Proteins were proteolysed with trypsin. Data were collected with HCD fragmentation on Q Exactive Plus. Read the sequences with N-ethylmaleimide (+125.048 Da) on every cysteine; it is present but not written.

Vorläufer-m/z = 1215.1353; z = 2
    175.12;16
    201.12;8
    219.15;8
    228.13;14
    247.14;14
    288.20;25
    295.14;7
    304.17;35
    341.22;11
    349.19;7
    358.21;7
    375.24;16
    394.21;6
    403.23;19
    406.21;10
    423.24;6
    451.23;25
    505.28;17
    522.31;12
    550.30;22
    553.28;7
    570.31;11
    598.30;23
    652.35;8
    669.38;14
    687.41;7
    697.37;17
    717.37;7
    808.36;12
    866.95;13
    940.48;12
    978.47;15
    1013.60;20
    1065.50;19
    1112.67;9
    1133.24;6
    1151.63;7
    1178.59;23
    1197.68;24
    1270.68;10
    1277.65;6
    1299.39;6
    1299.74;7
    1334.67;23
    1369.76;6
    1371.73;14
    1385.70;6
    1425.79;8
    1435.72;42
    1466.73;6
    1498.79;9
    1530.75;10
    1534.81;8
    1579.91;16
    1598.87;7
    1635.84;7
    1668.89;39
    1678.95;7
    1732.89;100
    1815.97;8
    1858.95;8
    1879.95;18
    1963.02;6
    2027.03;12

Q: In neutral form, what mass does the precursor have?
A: M = (m/z − 1.00728) × 2 = 2428.256 Da.

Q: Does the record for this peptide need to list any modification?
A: Yes. Mods: oxidation on M18.

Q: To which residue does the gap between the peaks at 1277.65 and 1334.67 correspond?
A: Spacing 57.02 -> glycine (G), residue mass 57.02.

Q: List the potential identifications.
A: VFGVFFPTVTGVLSGINM[Oxidation]SGDLR (very high, 99%)

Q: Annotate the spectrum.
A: y17 1732.89 | y14 1435.72 | y17-CH4SO 1668.89 | b3 304.17 | y2 288.20 | int(FGVF) 451.23 | y11 1178.59 | y13 1334.67 | b5 550.30 | y10 1065.50 | b4 403.23 | y18 1879.95 | b6 697.37 | y1 175.12 | a4 375.24 | y9 978.47 | b2 247.14 | int(IN) 228.13 | a6 669.38 | y14-CH4SO 1371.73 | y17^2+ 866.95 | y7 808.36 | y18^2+ 940.48 | a5 522.31 | b20 2027.03 | y13-CH4SO 1270.68 | a2 219.15 | y18-CH4SO 1815.97 | int(TV) 201.12 | y16 1635.84 | int(FF) 295.14 | y12 1277.65 | y19-CH4SO 1963.02 | int(VFF) 394.21

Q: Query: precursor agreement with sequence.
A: Compared with the calculated m/z (1215.1303), the error amounts to +4.1 ppm.